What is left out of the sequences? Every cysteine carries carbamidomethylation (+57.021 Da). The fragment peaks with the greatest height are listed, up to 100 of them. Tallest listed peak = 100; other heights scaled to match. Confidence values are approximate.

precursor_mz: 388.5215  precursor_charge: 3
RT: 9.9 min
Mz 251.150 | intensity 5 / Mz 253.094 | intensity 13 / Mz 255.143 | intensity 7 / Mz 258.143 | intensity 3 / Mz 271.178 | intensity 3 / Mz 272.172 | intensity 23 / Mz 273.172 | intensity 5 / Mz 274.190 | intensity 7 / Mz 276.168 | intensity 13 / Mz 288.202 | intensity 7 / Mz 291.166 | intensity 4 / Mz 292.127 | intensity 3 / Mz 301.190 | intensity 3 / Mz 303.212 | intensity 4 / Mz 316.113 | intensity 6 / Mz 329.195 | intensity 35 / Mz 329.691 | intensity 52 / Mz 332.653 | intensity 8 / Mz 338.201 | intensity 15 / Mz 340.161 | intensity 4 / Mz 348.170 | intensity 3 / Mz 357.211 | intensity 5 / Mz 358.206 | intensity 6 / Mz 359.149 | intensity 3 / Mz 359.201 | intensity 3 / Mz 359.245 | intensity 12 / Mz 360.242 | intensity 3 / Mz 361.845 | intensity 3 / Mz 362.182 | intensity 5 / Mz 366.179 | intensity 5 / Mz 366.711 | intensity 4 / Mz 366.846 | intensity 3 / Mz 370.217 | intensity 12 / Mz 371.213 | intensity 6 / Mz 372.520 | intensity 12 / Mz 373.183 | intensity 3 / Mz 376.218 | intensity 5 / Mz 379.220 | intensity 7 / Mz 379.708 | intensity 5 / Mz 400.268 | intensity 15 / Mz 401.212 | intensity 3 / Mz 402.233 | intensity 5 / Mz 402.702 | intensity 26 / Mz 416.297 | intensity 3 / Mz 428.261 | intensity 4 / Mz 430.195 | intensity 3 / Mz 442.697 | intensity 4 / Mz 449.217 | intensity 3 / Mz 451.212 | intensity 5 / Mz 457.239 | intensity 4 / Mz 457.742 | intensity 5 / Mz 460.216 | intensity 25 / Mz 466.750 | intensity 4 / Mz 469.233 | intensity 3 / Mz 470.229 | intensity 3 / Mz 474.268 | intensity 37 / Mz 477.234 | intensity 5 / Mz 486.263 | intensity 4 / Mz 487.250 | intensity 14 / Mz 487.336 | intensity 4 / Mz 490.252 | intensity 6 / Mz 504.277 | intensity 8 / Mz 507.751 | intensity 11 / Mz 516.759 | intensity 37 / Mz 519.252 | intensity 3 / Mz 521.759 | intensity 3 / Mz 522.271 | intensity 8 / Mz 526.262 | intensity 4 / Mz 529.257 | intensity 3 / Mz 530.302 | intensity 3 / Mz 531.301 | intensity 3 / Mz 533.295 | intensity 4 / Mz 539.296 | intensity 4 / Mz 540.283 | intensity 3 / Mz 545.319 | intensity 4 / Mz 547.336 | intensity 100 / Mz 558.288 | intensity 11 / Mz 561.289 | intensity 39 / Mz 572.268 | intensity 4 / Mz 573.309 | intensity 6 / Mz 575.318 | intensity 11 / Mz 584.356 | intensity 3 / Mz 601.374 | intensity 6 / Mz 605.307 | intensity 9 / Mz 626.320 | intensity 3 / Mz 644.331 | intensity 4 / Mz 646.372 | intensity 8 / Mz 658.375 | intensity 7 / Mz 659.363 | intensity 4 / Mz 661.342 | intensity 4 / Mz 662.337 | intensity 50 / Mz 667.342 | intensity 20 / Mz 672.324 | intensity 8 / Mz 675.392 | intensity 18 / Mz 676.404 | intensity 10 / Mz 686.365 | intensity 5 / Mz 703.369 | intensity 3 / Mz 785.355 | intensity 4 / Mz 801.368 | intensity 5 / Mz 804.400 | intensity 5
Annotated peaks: y3 (376.218), y4 (504.277), y5 (667.342), y6 (804.400), y6^2+ (402.702), y7^2+ (460.216), y8^2+ (516.759), y3-H2O (358.206), y4-H2O (486.263), y4-NH3 (487.250), y7-H2O^2+ (451.212), y8-H2O^2+ (507.751)
Best match: MLDHYQQTK (99%)
Modifications: none
Formula: C50H78N14O16S
Precursor mass error: -1.2 ppm
Intensity explained: 17%
Backbone bonds with an ion: 6 of 8
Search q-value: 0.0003
Protein match: Aldehyde dehydrogenase family protein (HNV28_21830, A0A7Y4IKF9)
Location: 484-492
Organism: Myxococcus xanthus
Measured neutral mass: 1162.543 Da
Residues whose order the peaks leave open: Q7-K9

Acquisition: The analysed material came from Myxococcus xanthus. Sample details: material: cells; treatment: biotin 100 µM and cephalexin 35 µg/ml; time: 4 h; medium: 1% CTT liquid medium; extract: streptavidin enrichment of biotinylated proteins, on-bead tryptic digest. Proteins were cut into peptides with trypsin. Instrument: Orbitrap Exploris 480 (fragmentation by HCD).